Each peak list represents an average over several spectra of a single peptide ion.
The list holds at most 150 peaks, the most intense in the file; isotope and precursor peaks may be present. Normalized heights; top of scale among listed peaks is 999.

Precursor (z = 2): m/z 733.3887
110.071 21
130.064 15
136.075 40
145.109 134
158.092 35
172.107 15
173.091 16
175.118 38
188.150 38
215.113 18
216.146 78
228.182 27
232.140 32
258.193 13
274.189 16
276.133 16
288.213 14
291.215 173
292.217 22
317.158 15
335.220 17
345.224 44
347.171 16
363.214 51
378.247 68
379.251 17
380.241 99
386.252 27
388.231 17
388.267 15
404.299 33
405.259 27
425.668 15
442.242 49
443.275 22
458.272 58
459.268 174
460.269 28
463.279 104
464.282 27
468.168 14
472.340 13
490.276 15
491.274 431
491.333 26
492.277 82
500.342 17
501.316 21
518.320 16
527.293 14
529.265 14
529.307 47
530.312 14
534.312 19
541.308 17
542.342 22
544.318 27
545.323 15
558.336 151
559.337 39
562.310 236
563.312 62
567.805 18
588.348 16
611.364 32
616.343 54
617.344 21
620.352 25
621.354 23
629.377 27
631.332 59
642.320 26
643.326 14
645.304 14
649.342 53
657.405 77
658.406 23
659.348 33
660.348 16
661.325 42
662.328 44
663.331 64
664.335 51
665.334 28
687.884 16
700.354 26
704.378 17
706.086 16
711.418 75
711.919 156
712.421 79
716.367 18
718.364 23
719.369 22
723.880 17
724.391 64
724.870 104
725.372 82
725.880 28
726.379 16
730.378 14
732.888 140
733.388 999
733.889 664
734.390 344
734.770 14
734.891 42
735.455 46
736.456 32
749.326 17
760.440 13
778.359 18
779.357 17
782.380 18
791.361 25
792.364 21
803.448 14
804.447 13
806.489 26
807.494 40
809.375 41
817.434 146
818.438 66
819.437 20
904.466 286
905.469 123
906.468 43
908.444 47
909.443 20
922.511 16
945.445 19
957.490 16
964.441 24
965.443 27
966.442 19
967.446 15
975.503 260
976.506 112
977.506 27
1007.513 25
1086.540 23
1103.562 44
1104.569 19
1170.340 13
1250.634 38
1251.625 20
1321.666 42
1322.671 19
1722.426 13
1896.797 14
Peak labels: y1 +R (175.118), y2 +G (232.140), y3 +L (345.224), y4 +N (459.268), y5 +V (558.336), y6 +V (657.405), y7 +C[+57.0215] (817.434), y8 +S (904.466), y9 +A (975.503), y10 +Q (1103.562), y11 +F (1250.634), b1 +[+144.1021]-A (216.146), b2 +F (363.214), b3 +Q (491.274), b4 +A (562.310), b5 +S (649.342), b6 +C[+57.0215] (809.375), b7 +V (908.444), b8 +V (1007.513), y1-NH3 (158.092), y2-NH3 (215.113), y4-NH3 (442.242), y5-NH3 (541.308), y9-H2O (957.490), y10-NH3 (1086.540), b5-H2O (631.332), b6-H2O (791.361), a1 (188.150), a2 (335.220), a3 (463.279), a4 (534.312), a5 (621.354), precursor-NH3²⁺ (724.870), precursor²⁺ (733.388), internal-FQ (276.133), internal-FQA (347.171), tag ion (145.109), y4 iso1 (460.269), a3 iso1 (464.282), b3 iso1 (492.277), y5 iso1 (559.337), b4 iso1 (563.312), y6 iso1 (658.406), precursor-NH3²⁺ iso1 (725.372), precursor-NH3²⁺ iso2 (725.880), precursor-NH3²⁺ iso3 (726.379), precursor²⁺ iso1 (733.889), precursor²⁺ iso2 (734.390), precursor²⁺ iso3 (734.891), b6-H2O iso1 (792.364), y7 iso1 (818.438), y7 iso2 (819.437), y8 iso1 (905.469), y8 iso2 (906.468), b7 iso1 (909.443), y9 iso1 (976.506), y9 iso2 (977.506), y10 iso1 (1104.569), y11 iso1 (1251.625)
Shortlist:
- [+144.1021]-AFQASC[+57.0215]VVNLGR	secure, 99%
Mods: an iTRAQ 4-plex tag on the N-terminus and carbamidomethylation on C6 | Formula: C60[13C]3H104N19[15N]O18S | Calculated monoisotopic mass: 1464.7629 Da | Intensity explained: 68% | Order taken from the database: none

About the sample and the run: Source species: Plasmodium falciparum. The experiment used HCD for fragmentation.